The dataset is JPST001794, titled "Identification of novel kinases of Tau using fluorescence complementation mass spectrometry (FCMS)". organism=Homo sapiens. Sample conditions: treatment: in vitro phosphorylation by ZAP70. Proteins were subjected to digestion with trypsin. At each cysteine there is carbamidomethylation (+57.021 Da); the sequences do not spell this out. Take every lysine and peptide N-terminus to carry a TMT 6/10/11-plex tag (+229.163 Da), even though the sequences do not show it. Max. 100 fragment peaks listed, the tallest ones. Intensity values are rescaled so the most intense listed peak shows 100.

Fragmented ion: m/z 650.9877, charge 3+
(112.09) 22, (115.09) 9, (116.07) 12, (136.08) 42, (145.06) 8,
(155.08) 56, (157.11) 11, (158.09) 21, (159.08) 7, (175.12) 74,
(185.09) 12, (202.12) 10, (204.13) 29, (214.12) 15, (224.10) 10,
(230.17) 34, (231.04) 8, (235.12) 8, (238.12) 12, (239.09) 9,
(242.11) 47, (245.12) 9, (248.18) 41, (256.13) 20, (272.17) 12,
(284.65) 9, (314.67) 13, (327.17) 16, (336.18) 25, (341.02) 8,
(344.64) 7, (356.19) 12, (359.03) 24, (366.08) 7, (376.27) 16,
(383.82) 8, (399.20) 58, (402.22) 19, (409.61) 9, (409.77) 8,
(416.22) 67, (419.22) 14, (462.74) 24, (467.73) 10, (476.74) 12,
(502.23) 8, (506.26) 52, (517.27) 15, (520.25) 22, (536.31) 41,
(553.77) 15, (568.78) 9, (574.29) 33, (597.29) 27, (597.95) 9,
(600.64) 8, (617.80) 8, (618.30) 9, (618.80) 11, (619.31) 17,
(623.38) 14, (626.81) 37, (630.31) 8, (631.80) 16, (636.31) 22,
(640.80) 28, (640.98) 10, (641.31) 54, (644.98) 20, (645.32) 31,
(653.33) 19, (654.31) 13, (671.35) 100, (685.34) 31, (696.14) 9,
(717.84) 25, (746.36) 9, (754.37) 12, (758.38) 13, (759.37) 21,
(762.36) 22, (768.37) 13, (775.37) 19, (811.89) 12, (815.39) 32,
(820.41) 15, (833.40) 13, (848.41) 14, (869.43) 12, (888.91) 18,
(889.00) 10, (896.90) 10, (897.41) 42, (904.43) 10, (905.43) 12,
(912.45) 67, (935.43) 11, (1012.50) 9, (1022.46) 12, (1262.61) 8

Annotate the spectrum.
112.09	immonium R-NH3
136.08	immonium Y
145.06	int SG
155.08	int PG
157.11	y1-H2O
158.09	y1-NH3
175.12	y1
185.09	int SP
224.10	int SPG-H2O
230.17	intact tag
238.12	int PGT-H2O
242.11	int SPG
245.12	y2-NH3
256.13	int PGT
314.67	b4-NH3++
327.17	y7-H2O++
336.18	y7++
399.20	y4-NH3
402.22	b2
416.22	y4
467.73	b7-H2O++
476.74	b7++
517.27	y5
520.25	b8++
568.78	b9++
574.29	y6
597.29	b10++
631.80	b11-H2O++
640.80	b11++
644.98	parent-H2O+++
645.32	parent-NH3+++
653.33	y7-H2O
654.31	y7-NH3
671.35	y7
685.34	b5-NH3
717.84	b13++
758.38	y8
759.37	b14-H2O++
768.37	b14++
775.37	y16++
815.39	y9
848.41	b6-NH3
888.91	b17++
912.45	y10
935.43	b7-NH3
1022.46	b8-NH3
1262.61	b11-H2O

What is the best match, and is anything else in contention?
GDRSGYSSPGSPGTPGSR 0.99

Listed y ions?
y1, y4, y5, y6, y7, y8, y9, y10 and y16.